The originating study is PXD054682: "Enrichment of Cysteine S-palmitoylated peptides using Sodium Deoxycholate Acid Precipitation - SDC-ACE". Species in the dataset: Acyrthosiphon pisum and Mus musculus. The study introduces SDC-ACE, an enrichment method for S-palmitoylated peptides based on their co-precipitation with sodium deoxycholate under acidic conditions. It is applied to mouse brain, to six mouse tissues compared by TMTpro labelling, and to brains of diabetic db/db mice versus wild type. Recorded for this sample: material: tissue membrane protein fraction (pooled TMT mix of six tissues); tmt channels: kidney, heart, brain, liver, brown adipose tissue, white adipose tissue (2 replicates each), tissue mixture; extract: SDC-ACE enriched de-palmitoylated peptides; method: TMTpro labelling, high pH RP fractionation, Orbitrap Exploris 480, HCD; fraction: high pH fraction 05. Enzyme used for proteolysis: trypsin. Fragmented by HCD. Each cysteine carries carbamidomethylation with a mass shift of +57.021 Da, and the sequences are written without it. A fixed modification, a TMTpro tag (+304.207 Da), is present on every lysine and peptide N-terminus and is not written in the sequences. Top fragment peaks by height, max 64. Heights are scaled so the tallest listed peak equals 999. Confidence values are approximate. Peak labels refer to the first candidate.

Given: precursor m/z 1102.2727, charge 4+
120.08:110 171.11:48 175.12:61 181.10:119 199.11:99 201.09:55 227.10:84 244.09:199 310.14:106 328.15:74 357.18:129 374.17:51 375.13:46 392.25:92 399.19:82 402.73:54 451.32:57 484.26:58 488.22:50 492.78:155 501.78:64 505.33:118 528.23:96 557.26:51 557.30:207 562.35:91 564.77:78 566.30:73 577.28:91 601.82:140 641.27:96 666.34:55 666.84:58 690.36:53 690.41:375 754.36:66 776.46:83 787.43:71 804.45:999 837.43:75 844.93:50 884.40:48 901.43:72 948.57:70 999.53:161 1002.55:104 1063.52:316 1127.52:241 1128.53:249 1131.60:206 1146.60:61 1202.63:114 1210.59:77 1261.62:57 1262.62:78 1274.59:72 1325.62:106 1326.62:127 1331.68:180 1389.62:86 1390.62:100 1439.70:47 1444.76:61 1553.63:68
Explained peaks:
| m/z | ion |
|---|---|
| 120.08 | immonium F |
| 171.11 | int(LG) |
| 175.12 | y1 |
| 181.10 | int(PT-H2O) |
| 199.11 | int(PT) |
| 201.09 | int(EA) |
| 227.10 | int(PE) |
| 244.09 | int(QD) |
| 310.14 | int(PTE-H2O) |
| 328.15 | int(PTE) |
| 357.18 | int(LQD) |
| 374.17 | int(FPE) |
| 375.13 | int(QDM) |
| 392.25 | b1 |
| 399.19 | int(PTEA) |
| 488.22 | int(LQDM) |
| 505.33 | b2 |
| 528.23 | int(PTEAE) |
| 562.35 | b3 |
| 577.28 | y5-CH4SO |
| 641.27 | y5 |
| 690.36 | y6-CH4SO |
| 690.41 | b4 |
| 754.36 | y6 |
| 776.46 | a5 |
| 787.43 | b5-NH3 |
| 804.45 | b5 |
| 837.43 | y7-CH4SO |
| 884.40 | y7-NH3 |
| 901.43 | y7 |
| 1002.55 | b7 |
| 1063.52 | y9-CH4SO |
| 1127.52 | y9 |
| 1128.53 | y9 iso1 |
| 1131.60 | b8 |
| 1202.63 | b9 |
| 1210.59 | y10-CH4SO |
| 1274.59 | y10 |
| 1325.62 | y11-CH4SO |
| 1326.62 | y11-CH4SO iso1 |
| 1331.68 | b10 |
| 1389.62 | y11 |
| 1390.62 | y11 iso1 |
| 1444.76 | b11 |
Leading candidate: SLGQNPTEAELQDMINEVDADGNGTIDFPEFLTM[Oxidation]M[Oxidation]AR, 90%
Calculated mass: 4405.0361 Da
Matched intensity: 78%
Backbone bonds with an ion: 17 of 36
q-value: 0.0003
Measured neutral mass: 4405.062 Da